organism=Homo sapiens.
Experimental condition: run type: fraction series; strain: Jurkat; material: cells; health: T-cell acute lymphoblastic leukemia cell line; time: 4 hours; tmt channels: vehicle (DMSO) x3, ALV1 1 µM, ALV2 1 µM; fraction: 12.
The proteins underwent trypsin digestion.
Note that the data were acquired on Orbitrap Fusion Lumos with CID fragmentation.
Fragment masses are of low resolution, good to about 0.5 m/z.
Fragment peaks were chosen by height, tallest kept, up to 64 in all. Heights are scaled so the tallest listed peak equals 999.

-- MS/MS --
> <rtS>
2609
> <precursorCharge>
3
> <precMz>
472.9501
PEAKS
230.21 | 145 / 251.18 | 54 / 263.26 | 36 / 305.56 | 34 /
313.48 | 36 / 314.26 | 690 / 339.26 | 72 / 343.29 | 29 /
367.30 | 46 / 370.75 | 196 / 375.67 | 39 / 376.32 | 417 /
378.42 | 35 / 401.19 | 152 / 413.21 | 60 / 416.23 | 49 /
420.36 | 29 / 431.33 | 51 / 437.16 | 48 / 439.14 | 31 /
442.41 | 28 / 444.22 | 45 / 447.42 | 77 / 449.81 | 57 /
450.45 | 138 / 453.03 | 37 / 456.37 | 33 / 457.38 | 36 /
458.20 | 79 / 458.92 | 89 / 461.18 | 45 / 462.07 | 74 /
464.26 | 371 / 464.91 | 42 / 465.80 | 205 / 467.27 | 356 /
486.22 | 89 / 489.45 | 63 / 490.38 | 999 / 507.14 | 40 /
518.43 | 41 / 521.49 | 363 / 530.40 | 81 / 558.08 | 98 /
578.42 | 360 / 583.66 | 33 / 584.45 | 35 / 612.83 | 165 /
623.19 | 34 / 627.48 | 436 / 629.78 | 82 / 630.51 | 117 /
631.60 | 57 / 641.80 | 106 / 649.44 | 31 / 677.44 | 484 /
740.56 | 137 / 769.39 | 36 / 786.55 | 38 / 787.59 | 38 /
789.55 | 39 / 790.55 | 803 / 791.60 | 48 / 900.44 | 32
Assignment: [TMT6plex]-SNFVLHNK[TMT6plex]
ID confidence: 0.99
Chemical formula: C59[13C]8H107N15[15N]2O16
Calculated mass: 1415.8291 Da
Intensity explained: 66%
Bonds covered: 6 of 7
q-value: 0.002
Organism: Homo sapiens
Precursor neutral mass: 1415.828 Da
Order taken from the database: S1-N2
Annotated peaks: 314.26 -> y3 2+, 339.26 -> b4 2+, 370.75 -> y4 2+, 376.32 -> y1, 420.36 -> y5 2+, 431.33 -> b2, 464.26 -> b6 2+, 467.27 -> p-H2O 3+, 490.38 -> y2, 521.49 -> b7 2+, 578.42 -> b3, 627.48 -> y3, 677.44 -> b4, 740.56 -> y4, 790.55 -> b5, 791.60 -> b5 13C